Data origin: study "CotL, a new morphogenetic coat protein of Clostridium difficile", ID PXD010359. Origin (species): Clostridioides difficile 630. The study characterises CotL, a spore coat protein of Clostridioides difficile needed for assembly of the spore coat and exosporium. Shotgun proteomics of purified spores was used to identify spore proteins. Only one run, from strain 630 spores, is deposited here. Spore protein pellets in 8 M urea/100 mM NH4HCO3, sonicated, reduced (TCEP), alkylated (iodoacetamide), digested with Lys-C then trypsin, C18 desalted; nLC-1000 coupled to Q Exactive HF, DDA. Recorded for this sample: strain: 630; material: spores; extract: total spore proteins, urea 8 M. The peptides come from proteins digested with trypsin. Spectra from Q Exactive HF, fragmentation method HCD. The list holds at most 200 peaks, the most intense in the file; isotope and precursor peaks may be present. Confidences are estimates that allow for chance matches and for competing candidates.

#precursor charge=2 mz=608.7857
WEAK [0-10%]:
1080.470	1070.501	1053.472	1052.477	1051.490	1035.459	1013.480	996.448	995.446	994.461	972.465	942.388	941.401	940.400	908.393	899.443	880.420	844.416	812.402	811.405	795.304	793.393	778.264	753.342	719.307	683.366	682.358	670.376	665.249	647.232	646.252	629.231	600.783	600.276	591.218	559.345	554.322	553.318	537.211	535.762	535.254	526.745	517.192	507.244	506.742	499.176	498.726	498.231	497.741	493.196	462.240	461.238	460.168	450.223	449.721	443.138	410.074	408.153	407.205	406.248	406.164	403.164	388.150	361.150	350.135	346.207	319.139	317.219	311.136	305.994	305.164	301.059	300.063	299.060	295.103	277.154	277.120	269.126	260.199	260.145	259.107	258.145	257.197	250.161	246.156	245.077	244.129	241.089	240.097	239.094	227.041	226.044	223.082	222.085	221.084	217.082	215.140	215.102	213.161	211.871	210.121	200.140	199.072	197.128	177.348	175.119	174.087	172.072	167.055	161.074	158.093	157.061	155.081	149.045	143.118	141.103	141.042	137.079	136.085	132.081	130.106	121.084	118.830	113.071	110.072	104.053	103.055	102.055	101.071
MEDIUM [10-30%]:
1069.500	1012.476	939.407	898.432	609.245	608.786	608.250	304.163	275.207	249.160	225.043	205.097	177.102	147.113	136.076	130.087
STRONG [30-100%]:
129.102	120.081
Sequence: FGNSEEFMKK
Assignment confidence: 99%
Molecular formula: C54H81N13O17S
Precursor error: -2.1 ppm
Bond coverage: 9 of 9
Protein match: Dipicolinate synthase subunit B (spoVFB, Q184F7)
Residues: 51-60
Neutral mass: 1215.557 Da
Marked peaks:
mz,ion
120.081,F immonium
129.102,y(1)-18
1069.500,y(9)
147.113,y(1)
205.097,b(2)
898.432,y(7)
130.087,y(1)-17
177.102,a(2)
608.786,parent^2
275.207,y(2)
1012.476,y(8)
1070.501,y(9)+i
811.405,y(6)
1052.477,y(9)-17
899.443,y(7)+i
535.254,y(9)^2
553.318,y(4)
682.358,y(5)
406.248,y(3)
1013.480,y(8)+i
319.139,b(3)
260.145,MK internal
526.745,y(9)-17^2
121.084,F immonium+i
600.276,parent-17^2
506.742,y(8)^2
995.446,y(8)-17
1053.472,y(9)-17+i
257.197,y(2)-18
449.721,y(7)^2
102.055,E immonium
683.366,y(5)+i
498.231,y(8)-17^2
406.164,EEF internal
647.232,b(6)-17
130.106,y(1)-18+i
172.072,GN internal
1051.490,y(9)-18
812.402,y(6)+i
217.082,SE internal
277.120,EF internal
507.244,y(8)^2+i
793.393,y(6)-18
493.196,SEEF internal
996.448,y(8)-17+i
880.420,y(7)-18
497.741,y(8)-18^2
646.252,b(6)-18
600.783,parent-17^2+i
388.150,EEF-18 internal
450.223,y(7)^2+i
994.461,y(8)-18
554.322,y(4)+i
104.053,M immonium
199.072,SE-18 internal
259.107,EF-18 internal
460.168,NSEE internal